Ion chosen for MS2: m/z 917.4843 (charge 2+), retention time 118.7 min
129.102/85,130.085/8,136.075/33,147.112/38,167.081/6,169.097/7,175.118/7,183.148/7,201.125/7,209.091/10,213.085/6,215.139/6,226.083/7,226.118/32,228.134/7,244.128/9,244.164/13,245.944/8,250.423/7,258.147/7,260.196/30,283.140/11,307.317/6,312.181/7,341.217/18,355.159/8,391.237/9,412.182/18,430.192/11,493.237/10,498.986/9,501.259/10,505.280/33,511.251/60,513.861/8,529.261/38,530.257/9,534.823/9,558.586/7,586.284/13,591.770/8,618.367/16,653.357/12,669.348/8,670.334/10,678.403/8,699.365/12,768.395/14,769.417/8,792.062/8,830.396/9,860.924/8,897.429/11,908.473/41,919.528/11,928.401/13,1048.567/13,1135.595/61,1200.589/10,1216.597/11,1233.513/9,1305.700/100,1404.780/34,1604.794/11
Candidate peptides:
#1 EGDKVGLSESTLLNMLK (prob. 0.99)
Chemical formula: C78H136N20O28S
Cleavages seen: 11 of 16
Measured neutral mass: 1832.954 Da
Order taken from the database: E1-K4, S10-L12
Explained peaks: 147.112: y1 | 260.196: y2 | 391.237: y3 | 505.280: y4 | 618.367: y5 | 919.528: y8 | 1048.567: y9 | 1135.595: y10 | 1305.700: y12 | 653.357: y12²⁺ | 1404.780: y13 | 430.192: b4 | 529.261: b5 | 586.284: b6 | 699.365: b7 | 1216.597: b12 | 129.102: y1-H2O | 130.085: y1-NH3 | 412.182: b4-H2O | 511.251: b5-H2O | 768.395: b8-H2O | 897.429: b9-H2O | 908.473: precursor-H2O²⁺ | 201.125: LS internal | 215.139: TL internal | 228.134: LN internal | 244.128: DK internal | 341.217: LLN internal

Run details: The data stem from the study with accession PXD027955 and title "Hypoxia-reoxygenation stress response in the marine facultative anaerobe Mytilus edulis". Organism of origin: Mytilus edulis. Conditions of this sample: material: digestive gland mitochondria; extract: phosphoprotein enrichment; treatment: normoxic control. The digest was prepared with trypsin. Tandem mass spectra were obtained on Q Exactive.